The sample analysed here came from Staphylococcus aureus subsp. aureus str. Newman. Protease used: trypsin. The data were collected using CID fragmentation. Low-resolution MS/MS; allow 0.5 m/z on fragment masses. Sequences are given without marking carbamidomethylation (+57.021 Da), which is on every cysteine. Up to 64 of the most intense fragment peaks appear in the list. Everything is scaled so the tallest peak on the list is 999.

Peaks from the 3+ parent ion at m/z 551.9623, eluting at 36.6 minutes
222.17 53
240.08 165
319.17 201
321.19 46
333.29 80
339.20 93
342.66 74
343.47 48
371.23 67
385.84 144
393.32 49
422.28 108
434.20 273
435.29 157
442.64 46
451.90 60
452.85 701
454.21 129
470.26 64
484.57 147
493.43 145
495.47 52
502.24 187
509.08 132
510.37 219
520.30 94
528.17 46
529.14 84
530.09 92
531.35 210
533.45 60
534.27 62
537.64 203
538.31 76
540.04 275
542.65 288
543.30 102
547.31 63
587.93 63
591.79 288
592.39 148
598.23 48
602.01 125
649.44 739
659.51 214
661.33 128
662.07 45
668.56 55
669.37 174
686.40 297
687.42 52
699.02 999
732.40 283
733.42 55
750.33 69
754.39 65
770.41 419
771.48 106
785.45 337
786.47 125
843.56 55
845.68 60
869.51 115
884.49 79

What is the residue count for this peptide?
14 amino acid residues.

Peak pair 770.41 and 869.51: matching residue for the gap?
The distance between the peaks is 99.10, which fits the residue mass of valine (V), 99.07.

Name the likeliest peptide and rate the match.
RIETGEVVTAQHWK
Assignment confidence: secure
Close rivals: none

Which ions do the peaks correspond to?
[(333.29, "y2"), (371.23, "a3"), (385.84, "y6(2+) or y10(3+)"), (393.32, "b7(2+)"), (470.26, "y3"), (493.43, "b9(2+)"), (529.14, "b10(2+)"), (598.23, "y4"), (661.33, "b12(2+)"), (669.37, "y5"), (686.40, "b6"), (687.42, "b6 13C"), (754.39, "b13(2+)"), (770.41, "y6"), (771.48, "y6 13C"), (785.45, "b7"), (786.47, "b7 13C"), (869.51, "y7"), (884.49, "b8")]

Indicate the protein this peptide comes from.
Aminoglycoside phosphotransferase domain-containing protein (NWMN_1642, A0A0H3KDD1), residues 58 to 71.

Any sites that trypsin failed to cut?
1, C-terminal to R1.

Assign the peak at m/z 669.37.
m/z 669.37 corresponds to y5, i.e. the last 5 residues (AQHWK), charge 1+.

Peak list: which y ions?
y2, y3, y4, y5, y6 and y7.